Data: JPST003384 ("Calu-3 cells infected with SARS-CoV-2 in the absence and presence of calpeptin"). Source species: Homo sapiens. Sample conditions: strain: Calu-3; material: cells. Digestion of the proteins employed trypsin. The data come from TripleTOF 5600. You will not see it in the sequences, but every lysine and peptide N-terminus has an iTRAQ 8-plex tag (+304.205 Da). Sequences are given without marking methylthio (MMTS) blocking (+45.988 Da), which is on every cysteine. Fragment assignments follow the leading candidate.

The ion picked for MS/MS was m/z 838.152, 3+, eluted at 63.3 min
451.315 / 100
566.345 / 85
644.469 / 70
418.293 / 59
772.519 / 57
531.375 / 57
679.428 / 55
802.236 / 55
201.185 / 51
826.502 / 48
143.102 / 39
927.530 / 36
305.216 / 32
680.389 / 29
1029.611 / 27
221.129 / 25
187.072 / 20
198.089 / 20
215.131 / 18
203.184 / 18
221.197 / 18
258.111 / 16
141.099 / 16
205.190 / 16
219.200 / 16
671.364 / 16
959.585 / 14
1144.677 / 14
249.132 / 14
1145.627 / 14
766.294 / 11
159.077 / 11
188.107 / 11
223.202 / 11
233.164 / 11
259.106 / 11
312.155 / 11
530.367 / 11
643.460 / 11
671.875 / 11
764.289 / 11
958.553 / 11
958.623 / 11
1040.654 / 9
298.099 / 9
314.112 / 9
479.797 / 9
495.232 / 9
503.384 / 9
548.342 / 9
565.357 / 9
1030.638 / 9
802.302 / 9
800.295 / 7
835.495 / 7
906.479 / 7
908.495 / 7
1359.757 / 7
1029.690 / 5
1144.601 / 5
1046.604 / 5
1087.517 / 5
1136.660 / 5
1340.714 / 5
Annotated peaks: 451.315 y1 +K; 566.345 y2 +D; 679.428 y3 +I; 826.502 y4 +F; 927.530 y5 +T; 418.293 b1 +L; 531.375 b2 +L; 644.469 b3 +L; 772.519 b4 +Q; 1029.611 b7 +GEA; 1359.757 b10 +DQS; 548.342 y2-18; 1136.660 y7-17; 503.384 a2; 159.077 internal-GE-28; 187.072 internal-GE
Suggested sequence: LLLQGEADQSLLTFIDK [secure, 99%]
PTMs: only the fixed ones | Chemical formula: C100[13C]14H190N26[15N]2O34 | Bonds covered: 11 of 16 | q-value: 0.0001 | Protein match: DNA-dependent protein kinase catalytic subunit (PRKDC, P78527) | Precursor neutral mass: 2511.434 Da